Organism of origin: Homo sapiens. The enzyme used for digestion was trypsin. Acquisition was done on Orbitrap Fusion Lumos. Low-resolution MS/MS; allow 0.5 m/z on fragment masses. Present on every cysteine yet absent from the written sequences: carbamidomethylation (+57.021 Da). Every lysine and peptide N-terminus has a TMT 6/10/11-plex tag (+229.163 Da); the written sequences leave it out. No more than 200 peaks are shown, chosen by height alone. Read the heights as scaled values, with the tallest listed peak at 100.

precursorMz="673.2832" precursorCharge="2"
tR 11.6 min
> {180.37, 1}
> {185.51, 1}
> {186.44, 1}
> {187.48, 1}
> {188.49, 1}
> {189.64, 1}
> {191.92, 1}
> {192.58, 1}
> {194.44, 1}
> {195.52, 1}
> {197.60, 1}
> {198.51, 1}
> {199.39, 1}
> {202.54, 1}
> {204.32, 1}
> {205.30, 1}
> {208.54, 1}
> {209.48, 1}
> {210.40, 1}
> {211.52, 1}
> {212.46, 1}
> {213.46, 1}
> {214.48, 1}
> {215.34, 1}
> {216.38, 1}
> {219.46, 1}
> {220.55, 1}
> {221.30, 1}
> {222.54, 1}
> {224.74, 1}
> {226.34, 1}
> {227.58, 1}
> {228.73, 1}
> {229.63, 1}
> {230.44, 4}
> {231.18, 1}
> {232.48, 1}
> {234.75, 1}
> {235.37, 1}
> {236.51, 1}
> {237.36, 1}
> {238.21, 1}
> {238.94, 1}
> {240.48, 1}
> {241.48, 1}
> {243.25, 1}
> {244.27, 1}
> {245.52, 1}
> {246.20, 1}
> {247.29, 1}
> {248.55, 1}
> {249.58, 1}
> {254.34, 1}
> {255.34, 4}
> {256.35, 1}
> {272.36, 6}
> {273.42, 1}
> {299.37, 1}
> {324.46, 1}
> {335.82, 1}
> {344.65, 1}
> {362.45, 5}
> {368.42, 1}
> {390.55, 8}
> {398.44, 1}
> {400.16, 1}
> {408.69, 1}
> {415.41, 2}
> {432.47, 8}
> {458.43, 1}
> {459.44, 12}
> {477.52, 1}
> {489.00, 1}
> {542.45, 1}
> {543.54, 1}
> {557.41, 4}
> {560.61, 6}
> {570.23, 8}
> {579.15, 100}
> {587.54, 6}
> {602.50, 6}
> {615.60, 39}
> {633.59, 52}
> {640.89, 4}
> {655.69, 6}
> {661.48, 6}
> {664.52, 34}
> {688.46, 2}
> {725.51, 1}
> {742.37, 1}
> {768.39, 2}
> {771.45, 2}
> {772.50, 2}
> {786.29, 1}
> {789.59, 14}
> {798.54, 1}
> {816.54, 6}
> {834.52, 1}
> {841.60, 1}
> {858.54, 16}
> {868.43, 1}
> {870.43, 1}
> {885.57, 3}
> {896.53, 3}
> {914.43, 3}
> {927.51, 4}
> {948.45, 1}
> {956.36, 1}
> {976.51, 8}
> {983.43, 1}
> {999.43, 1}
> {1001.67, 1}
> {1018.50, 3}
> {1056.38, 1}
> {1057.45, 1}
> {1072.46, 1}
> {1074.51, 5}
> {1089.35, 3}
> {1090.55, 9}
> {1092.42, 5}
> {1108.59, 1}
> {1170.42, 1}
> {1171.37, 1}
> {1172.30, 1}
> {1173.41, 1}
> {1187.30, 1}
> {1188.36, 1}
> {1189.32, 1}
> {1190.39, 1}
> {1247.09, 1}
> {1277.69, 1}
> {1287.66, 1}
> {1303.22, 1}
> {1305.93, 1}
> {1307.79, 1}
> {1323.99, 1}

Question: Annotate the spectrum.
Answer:
255.34 → y2-NH3
272.36 → y2
362.45 → a1
390.55 → b1
415.41 → y3-NH3
432.47 → y3
459.44 → b2-H3PO4
557.41 → b2
560.61 → y4
587.54 → b3-H3PO4
661.48 → y5
664.52 → precursor-H2O++
688.46 → b4-H3PO4
789.59 → y6
816.54 → b5-H3PO4
858.54 → y7-H3PO4
896.53 → b5-H2O
914.43 → b5
976.51 → b6-H3PO4
1074.51 → b6

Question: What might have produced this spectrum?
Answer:
* CS(+79.97)QTQCPR | near certain

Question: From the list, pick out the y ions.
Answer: y2, y3, y4, y5 and y6.

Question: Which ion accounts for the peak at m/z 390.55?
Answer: m/z 390.55 is labelled b1, which refers to the first residue (C), charge 1+.

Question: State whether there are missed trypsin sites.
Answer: No missed cleavages.

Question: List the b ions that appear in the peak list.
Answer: b1, b2, b5 and b6.